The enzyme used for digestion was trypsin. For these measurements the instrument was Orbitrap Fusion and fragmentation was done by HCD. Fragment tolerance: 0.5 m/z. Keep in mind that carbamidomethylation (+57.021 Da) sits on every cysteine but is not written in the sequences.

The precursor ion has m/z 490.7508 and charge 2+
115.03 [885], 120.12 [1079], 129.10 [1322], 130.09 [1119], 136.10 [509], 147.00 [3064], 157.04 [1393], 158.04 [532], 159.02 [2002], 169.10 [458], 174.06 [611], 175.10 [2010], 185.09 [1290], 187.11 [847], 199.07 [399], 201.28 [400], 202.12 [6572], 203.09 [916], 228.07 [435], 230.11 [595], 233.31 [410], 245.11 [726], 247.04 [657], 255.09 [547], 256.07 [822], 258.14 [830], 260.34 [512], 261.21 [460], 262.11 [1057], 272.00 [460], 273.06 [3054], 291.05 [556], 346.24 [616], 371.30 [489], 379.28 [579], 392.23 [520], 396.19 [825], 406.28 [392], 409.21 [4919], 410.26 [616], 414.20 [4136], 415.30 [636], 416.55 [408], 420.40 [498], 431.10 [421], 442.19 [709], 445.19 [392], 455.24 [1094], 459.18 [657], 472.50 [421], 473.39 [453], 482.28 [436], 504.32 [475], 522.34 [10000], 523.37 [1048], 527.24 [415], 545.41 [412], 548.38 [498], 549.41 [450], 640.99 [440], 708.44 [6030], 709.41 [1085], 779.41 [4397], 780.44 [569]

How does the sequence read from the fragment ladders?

The precursor appears at m/z 490.7508 with charge 2+; its neutral mass is 979.487 Da.

y series, read from the C-terminus, beginning at water plus a proton (19.018):
y1 175.10: +156.08 = R
y2 262.11: +87.01 = S
y3 409.21: +147.10 = F
y4 522.34: +113.13 = L/I
y5 708.44: +186.10 = W
y6 779.41: +70.97 = A
Last y -> MH+ (whole peptide): 201.08 = a gap, perhaps N + S

b series | from N-terminus | start H+ (1.007):
b2 202.12: +201.11 = a gap, perhaps N + S
b3 273.06: +70.94 = A
b4 459.18: +186.12 = W

What the steps support is [gap 201.11]AWLFSR; they leave the rest open. Any L could be I.

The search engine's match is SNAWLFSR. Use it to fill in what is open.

SN accounts for the 201.11 gap (calc. 201.075).
Whole peptide: calculated 979.488 Da, measured 979.487.

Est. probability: 99%
Interpreted peaks:
y1 175.10
y2 262.11
y3 409.21
y4 522.34
y5 708.44
y6 779.41
b2 202.12
b3 273.06
b4 459.18
y1-H2O 157.04
y3-NH3 392.23
y4-H2O 504.32
b2-NH3 185.09
b3-H2O 255.09
b3-NH3 256.07
b4-NH3 442.19
a2 174.06
imm. F 120.12
imm. W 159.02
y3 isotope 410.26
y4 isotope 523.37
y5 isotope 709.41
y6 isotope 780.44